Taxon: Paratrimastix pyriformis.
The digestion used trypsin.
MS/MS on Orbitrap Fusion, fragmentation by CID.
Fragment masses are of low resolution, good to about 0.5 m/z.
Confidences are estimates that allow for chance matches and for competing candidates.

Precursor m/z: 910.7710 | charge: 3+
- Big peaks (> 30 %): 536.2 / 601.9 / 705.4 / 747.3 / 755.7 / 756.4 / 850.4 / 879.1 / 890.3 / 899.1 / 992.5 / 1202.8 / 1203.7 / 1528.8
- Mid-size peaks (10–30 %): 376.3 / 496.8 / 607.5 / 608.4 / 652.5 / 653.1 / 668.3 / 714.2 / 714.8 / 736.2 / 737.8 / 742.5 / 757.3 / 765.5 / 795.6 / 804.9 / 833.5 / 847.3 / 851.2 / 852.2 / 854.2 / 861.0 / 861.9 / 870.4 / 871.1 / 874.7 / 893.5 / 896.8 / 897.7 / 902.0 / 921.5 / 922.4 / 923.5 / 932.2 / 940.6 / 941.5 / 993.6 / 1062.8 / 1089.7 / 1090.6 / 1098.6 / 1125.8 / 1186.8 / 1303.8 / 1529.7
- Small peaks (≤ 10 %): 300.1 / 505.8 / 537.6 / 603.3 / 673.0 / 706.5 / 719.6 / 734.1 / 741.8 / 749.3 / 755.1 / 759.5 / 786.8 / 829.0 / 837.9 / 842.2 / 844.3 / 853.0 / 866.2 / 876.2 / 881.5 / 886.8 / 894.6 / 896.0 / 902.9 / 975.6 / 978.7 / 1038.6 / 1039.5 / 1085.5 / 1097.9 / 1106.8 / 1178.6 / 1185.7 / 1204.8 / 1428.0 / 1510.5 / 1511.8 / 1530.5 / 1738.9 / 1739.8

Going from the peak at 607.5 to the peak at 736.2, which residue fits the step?
gap=128.7; residue=glutamate (E); residue mass=129.0

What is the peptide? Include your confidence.
[TMT6plex]-EFDSGSADSSNTTPIAANEAC[Carbamidomethyl]K[TMT6plex]
Match confidence: very strong
Other possibilities: none close

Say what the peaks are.
376.3 → y1
536.2 → y2
607.5 → y3
736.2 → y4
850.4 → y5
921.5 → y6
992.5 → y7
496.8 → y7++
1202.8 → y9
601.9 → y9++
1303.8 → y10
652.5 → y10++
847.3 → y14++
1186.8 → y21++
923.5 → b7
1038.6 → b8
714.2 → b12++
1528.8 → b13
1738.9 → b15
870.4 → b15++
1062.8 → b19++
1097.9 → b20++
833.5 → y5-NH3
1185.7 → y9-NH3
837.9 → y14-H2O++
603.3 → b3-H2O
747.3 → b5-H2O
705.4 → b12-H2O++
755.7 → b13-H2O++
861.0 → b15-H2O++
608.4 → y3 iso1
851.2 → y5 iso1
922.4 → y6 iso1
993.6 → y7 iso1
1203.7 → y9 iso1
1529.7 → b13 iso1

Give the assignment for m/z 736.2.
The peak at m/z 736.2 comes from y4, that is, the last 4 residues (EACK), charge 1+.

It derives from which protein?
Eukaryotic translation initiation factor 5A (PAPYR_5314, A0ABQ8UHU4), residues 8 to 29.

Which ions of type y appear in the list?
y1, y2, y3, y4, y5, y6, y7, y9, y10, y14 and y21.